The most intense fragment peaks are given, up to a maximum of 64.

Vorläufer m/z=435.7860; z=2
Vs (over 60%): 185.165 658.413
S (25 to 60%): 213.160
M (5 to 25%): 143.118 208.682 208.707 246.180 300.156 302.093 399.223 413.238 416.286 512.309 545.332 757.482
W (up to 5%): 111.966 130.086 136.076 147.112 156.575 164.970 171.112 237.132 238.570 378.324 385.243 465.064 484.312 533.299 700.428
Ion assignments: 147.112 (y1+) | 246.180 (y2+) | 416.286 (y4+) | 545.332 (y5+) | 658.413 (y6+) | 757.482 (y7+) | 213.160 (b2+) | 512.309 (b5+) | 130.086 (y1-NH3+) | 185.165 (a2+) | 484.312 (a5+) | 143.118 (int(GL-CO)) | 171.112 (int(GL)) | 300.156 (int(LEG)) | 399.223 (int(VLEG)) | 413.238 (int(LEGL))
Hits:
1) LVLEGLVK (confidence 0.99)
Mods: none; Molecular formula: C41H75N9O11; Theoretical neutral mass: 869.5586 Da; Explained intensity: 81%; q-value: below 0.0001; Protein's organism: Liquorilactobacillus hordei; Order taken from the database: none

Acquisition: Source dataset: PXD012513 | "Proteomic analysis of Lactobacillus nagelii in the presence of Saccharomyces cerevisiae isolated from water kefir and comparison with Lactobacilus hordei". Sample details: organism: Liquorilactobacillus hordei; strain: TMW 1.1822; material: whole culture cells; treatment: none (single culture); time: 10 hour; medium: water kefir medium. Proteolysis was carried out with trypsin. Tandem mass spectra were obtained on Q Exactive HF by means of HCD fragmentation.